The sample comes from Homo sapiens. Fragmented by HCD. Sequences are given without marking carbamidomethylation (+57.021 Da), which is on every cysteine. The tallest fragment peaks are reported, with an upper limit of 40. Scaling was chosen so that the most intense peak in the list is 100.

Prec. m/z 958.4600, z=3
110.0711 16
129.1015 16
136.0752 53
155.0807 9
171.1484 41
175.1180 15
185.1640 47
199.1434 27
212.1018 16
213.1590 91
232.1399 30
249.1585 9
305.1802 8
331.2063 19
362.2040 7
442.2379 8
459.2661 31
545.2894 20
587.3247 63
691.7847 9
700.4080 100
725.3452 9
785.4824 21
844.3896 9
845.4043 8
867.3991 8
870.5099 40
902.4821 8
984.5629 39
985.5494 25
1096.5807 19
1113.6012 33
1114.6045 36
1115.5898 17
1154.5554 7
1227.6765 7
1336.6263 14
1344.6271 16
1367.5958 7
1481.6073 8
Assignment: KVVN[Deamidated]DDCTHEADVYIENGIIQQVGR - leaning or KVVNDDCTHEADVYIEN[Deamidated]GIIQQVGR - doubtful
The site of the modification is ambiguous.
From protein: Dihydropyrimidinase-related protein 5 (DPYSL5, Q9BPU6); Taxon: Homo sapiens
Peak annotations, assuming the first: 110.07 [imm(H)], 136.08 [imm(Y)], 171.15 [int VV-CO], 175.12 [y1], 199.14 [int VV], 232.14 [y2], 331.21 [y3], 442.24 [y4-NH3], 459.27 [y4], 587.32 [y5], 700.41 [y6], 870.51 [y8], 984.56 [y9], 1096.58 [y10-NH3], 1113.60 [y10], 1114.60 [y10 M+1]